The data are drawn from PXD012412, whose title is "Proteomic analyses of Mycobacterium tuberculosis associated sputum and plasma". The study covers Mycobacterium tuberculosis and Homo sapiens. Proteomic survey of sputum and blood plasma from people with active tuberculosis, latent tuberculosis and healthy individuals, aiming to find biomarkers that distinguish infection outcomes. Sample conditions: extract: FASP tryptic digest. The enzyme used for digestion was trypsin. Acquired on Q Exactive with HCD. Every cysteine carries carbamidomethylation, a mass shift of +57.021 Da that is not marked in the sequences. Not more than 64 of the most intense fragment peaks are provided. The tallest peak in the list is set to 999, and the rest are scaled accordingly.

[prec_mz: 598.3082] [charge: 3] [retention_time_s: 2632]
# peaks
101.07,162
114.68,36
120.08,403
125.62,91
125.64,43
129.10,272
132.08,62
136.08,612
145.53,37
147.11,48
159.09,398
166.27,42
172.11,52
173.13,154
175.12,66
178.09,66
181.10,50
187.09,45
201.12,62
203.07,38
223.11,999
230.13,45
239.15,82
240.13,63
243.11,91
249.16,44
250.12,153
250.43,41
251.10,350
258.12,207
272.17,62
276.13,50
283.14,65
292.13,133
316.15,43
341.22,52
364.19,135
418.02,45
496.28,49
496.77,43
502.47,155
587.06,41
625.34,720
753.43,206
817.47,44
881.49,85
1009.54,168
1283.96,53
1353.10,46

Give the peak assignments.
223.11 = a2 | 625.34 = y6 | 136.08 = immonium Y | 159.09 = immonium W | 251.10 = b2 | 258.12 = int(AW) | 753.43 = y7 | 1009.54 = y9 | 101.07 = immonium Q | 364.19 = b3 | 292.13 = int(YQ) | 881.49 = y8 | 175.12 = y1 | 283.14 = int(PGQ) | 272.17 = y2 | 172.11 = y3(2+) | 230.13 = int(AW-CO) | 496.77 = y9-NH3(2+)

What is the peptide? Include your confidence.
SYLAWYQQKPGQAPR
Match confidence: secure, 99%